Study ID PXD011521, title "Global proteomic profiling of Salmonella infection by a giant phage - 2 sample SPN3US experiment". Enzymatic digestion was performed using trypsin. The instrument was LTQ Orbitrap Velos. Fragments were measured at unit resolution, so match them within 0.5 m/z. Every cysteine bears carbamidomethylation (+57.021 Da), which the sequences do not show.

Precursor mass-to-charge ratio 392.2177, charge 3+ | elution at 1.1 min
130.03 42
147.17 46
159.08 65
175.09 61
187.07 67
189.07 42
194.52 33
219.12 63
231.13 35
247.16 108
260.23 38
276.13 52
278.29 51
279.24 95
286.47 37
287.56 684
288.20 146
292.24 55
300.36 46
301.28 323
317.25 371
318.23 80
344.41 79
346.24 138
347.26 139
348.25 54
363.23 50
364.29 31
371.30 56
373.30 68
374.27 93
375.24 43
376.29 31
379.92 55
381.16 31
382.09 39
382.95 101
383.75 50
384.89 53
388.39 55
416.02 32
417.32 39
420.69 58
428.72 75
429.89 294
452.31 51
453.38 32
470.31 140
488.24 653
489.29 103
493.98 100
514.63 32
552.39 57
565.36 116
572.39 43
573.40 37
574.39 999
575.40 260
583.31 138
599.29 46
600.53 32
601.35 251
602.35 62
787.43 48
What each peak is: y1 = 147.17 | y3 = 317.25 | y5 = 574.39 | y5++ = 287.56 | y6++ = 344.41 | y7++ = 379.92 | y9++ = 493.98 | b2 = 189.07 | b3 = 288.20 | b4 = 417.32 | b5 = 488.24 | b6 = 601.35 | b6++ = 301.28 | b7 = 787.43 | b8++ = 429.89 | b5-H2O = 470.31 | b6-H2O = 583.31 | Imm-W = 159.08 | b5 iso1 = 489.29 | y5 iso1 = 575.40 | b6 iso1 = 602.35
Proposed peptides:
- STVEAIWAGIK, firm, 99%
Formula: C54H87N13O16
Monoisotopic mass: 1173.6394 Da
Precursor error: -6.9 ppm
Cleavages seen: 8 of 10
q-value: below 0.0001
Residues whose order the peaks leave open: S1-T2, G9-I10